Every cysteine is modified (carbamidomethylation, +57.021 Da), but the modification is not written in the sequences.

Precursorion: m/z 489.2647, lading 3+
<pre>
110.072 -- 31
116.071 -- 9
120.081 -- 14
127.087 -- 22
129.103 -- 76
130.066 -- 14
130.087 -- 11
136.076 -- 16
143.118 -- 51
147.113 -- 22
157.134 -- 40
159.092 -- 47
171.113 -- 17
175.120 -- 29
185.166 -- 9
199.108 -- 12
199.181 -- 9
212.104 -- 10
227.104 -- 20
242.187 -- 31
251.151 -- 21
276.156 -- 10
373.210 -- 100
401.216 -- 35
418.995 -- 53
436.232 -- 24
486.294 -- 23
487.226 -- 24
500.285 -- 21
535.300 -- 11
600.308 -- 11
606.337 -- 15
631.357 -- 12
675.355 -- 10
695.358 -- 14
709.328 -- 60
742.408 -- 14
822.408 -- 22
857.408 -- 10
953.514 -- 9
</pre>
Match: AVIHNASTWLPEK
ID confidence: 0.99
Mods: none
Calculated mass: 1464.7725 Da
Precursor mass error: -0.2 ppm
Share of listed intensity explained: 45%
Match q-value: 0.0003
Residues the ladder does not order: A1-V2, I3-N5, S7-W9
Interpreted peaks: 110.072 (imm H), 129.103 (y1-H2O), 130.087 (y1-NH3), 143.118 (a2), 147.113 (y1), 159.092 (imm W), 171.113 (b2), 276.156 (y2), 373.210 (y3), 436.232 (internal IHNA), 486.294 (y4), 535.300 (b5), 606.337 (b6), 675.355 (b7-H2O)

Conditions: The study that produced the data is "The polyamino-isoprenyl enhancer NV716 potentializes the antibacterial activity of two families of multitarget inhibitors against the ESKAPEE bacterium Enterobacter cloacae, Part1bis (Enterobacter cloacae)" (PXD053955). Species sampled: Enterobacter cloacae. The sample: strain: ATCC 23355; material: cell lysate; extract: streptavidin enrichment of click-labelled proteins. Enzyme: trypsin. Recorded on Q Exactive Plus. Peaks come from MaxQuant's processed lists, in which most multiply charged fragments are given as 1+.